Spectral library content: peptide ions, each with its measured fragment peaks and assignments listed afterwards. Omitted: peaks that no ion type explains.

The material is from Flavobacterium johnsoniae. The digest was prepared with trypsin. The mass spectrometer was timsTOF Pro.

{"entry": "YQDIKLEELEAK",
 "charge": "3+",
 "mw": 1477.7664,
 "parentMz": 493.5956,
 "mz": [594.328, 1298.685, 718.364, 658.363, 831.457, 960.553, 649.363, 959.543, 372.176, 942.518, 372.696, 1132.599, 347.191, 537.317, 390.128, 407.162, 381.206, 657.836, 536.811],
 "intensity": [100, 97, 65, 52, 40, 40, 34, 34, 31, 24, 15, 15, 13, 13, 12, 11, 11, 11, 10],
 "ion": ["y10(2+)", "y11-NH3", "y6", "y11(2+)", "y7", "y8 isotope", "y11-H2O(2+)", "y8", "internal LEE", "y8-NH3", "b6-NH3(2+)", "b9", "y3", "y9(2+) isotope", "b3-NH3", "b3", "b6(2+)", "b11-H2O(2+)", "y9(2+)"]}
Assignment confidence: near certain, 99%

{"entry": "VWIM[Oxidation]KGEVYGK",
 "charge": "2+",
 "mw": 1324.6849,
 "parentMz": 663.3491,
 "mz": [613.817, 399.238, 581.820, 860.448, 286.154, 367.197, 1040.562, 652.335, 546.281, 654.338, 466.269, 482.280, 520.775, 656.374, 927.470, 959.508],
 "intensity": [100, 69, 60, 59, 58, 57, 43, 38, 30, 29, 28, 23, 23, 23, 21, 16],
 "ion": ["y10(2+)", "b3", "y10-CH4SO(2+)", "b7", "b2", "y3", "y9", "y6", "b4", "prec-H2O(2+)", "y4", "b4-CH4SO", "y9(2+)", "b5-H2O", "y8", "b8"]}
Assignment confidence: near certain, 99%